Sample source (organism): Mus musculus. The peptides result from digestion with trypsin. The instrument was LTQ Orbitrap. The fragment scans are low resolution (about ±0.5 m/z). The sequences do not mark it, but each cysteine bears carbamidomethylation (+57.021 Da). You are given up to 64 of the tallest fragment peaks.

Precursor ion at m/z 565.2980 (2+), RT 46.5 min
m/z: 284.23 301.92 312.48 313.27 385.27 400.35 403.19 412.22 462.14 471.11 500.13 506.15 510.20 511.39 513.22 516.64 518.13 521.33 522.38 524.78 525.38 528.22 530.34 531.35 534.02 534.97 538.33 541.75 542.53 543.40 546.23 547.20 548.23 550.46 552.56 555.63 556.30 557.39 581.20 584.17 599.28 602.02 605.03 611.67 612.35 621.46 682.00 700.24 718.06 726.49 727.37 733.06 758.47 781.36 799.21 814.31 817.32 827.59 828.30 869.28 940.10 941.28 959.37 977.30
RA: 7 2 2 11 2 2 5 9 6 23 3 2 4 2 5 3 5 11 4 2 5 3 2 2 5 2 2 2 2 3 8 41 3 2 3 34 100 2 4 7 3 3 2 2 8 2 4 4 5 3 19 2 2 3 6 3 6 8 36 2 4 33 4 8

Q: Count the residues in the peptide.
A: It has 10 residues.

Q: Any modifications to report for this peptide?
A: Yes (a heavy SILAC label on K10).

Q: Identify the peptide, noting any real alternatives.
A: STLTDSLVCK[Label:13C(6)]
Reliability: secure

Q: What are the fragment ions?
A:
* 556.30 = precursor-H2O^2
* 828.30 = y7
* 941.28 = y8
* 471.11 = y8^2
* 727.37 = y6
* 313.27 = y2
* 412.22 = y3
* 612.35 = y5
* 977.30 = b9
* 284.23 = b3-H2O
* 817.32 = b8
* 403.19 = b4
* 525.38 = y4
* 518.13 = b5
* 959.37 = b9-H2O
* 700.24 = b7-H2O
* 500.13 = b5-H2O